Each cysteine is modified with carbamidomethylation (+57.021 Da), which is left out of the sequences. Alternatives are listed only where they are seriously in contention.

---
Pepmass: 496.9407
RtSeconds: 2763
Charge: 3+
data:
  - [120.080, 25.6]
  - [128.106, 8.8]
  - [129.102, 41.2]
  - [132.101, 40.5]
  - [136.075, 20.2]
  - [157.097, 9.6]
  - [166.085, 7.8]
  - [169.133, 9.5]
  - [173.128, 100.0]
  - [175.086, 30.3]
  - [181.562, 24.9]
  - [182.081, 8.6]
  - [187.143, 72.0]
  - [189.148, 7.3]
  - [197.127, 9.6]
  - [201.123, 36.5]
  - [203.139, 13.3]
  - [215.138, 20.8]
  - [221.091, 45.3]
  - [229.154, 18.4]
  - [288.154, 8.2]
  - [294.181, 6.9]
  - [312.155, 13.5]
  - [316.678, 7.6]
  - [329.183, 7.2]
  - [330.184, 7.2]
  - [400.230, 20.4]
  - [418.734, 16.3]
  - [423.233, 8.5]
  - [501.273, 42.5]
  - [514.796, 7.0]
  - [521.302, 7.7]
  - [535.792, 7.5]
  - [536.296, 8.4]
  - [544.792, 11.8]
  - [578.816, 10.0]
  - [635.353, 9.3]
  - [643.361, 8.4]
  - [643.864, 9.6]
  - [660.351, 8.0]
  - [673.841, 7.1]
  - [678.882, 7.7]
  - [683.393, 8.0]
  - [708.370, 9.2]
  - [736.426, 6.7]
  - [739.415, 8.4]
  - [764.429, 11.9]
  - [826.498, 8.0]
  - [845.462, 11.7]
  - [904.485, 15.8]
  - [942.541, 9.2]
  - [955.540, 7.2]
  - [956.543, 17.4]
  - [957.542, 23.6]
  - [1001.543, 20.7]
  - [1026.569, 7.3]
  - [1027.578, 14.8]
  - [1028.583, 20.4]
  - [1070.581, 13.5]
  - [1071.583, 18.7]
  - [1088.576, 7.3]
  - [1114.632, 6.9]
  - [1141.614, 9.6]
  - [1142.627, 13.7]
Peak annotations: 166.085 [y1 +F]; 294.181 [y2 +K]; 904.485 [y7]; 1001.543 [y8 +P]; 501.273 [y8^2]; 1088.576 [y9 +S]; 544.792 [y9^2]; 201.123 [b2 +SI]; 288.154 [b3 +S]; 535.792 [y9-H2O^2]; 173.128 [a2]; 708.370 [internal PPEQQK]; 120.080 [imm. F]; 536.296 [y9-H2O^2+i]
Top hit: SISLSPPEQQKKF
Confidence: very high, 99%
Modifications: none
Chemical formula: C67H109N17O21
Calculated mass: 1487.7984 Da
Intensity explained: 29%
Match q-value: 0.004
Organism: Homo sapiens
Precursor neutral mass: 1487.800 Da
Residues whose order the peaks leave open: S1-I2, P7-K11

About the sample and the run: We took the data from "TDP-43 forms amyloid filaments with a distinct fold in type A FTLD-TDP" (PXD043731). The sample was obtained from Homo sapiens. For digestion, chymotrypsin was used. Note that the data were acquired on Orbitrap Eclipse with HCD fragmentation.